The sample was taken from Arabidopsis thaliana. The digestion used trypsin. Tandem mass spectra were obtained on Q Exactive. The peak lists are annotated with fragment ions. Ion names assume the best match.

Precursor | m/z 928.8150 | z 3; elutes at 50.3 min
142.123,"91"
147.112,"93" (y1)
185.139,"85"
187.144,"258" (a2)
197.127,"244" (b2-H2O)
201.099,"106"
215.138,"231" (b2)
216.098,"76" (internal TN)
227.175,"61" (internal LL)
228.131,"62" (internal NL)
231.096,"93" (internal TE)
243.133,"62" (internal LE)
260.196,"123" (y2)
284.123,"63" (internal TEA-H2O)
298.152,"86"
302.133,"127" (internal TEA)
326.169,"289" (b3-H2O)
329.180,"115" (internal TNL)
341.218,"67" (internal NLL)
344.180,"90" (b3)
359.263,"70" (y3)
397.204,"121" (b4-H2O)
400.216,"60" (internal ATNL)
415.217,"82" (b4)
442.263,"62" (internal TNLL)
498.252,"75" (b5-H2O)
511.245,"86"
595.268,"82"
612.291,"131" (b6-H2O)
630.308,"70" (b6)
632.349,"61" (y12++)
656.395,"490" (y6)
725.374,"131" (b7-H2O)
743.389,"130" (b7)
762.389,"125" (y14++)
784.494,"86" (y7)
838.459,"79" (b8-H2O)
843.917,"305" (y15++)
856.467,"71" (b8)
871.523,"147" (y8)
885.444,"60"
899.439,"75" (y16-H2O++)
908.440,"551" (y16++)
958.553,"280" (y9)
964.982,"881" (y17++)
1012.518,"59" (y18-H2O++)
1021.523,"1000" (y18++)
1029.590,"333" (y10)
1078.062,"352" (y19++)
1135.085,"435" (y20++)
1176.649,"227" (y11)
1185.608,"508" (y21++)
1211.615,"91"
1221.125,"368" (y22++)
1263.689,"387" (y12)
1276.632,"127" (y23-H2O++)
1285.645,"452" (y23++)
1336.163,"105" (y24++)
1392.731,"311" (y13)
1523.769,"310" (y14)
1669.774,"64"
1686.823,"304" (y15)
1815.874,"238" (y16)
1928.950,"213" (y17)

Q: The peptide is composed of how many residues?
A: Length: 25 residues.

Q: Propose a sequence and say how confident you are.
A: {"LTEATNLLLEYMESFASSKPAEVLK": "99%"}

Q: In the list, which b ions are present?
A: b2, b3, b4, b6, b7 and b8.

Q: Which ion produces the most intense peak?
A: Peak m/z 1021.523 -> y18++: the last 18 residues (LLEYMESFASSKPAEVLK), charge 2+.

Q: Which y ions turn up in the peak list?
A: y1, y2, y3, y6, y7, y8, y9, y10, y11, y12, y13, y14, y15, y16, y17, y18, y19, y20, y21, y22, y23 and y24.

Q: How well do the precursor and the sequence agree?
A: Against the calculated m/z of 928.8174, the error is -2.6 ppm.